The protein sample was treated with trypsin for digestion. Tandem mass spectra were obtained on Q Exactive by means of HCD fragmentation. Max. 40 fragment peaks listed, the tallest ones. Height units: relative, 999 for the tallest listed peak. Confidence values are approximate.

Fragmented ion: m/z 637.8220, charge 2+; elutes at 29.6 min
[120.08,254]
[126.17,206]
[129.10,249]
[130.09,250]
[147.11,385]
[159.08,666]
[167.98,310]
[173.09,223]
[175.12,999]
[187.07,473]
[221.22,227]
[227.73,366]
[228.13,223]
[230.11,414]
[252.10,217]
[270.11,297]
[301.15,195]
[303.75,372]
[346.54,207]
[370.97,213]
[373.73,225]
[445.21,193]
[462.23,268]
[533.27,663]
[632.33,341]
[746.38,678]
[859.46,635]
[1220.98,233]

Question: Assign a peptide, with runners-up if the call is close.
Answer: DATQLNVATADR, probability 99%

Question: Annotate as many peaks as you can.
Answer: 175.12 -> y1, 462.23 -> y4, 533.27 -> y5, 632.33 -> y6, 746.38 -> y7, 859.46 -> y8, 187.07 -> b2, 270.11 -> b3-H2O, 159.08 -> a2, 228.13 -> internal-LN, 230.11 -> internal-TQ, 301.15 -> internal-ATQ

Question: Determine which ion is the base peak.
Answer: m/z 175.12 is y1: the last residue (R), charge 1+.

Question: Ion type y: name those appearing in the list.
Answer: y1, y4, y5, y6, y7 and y8.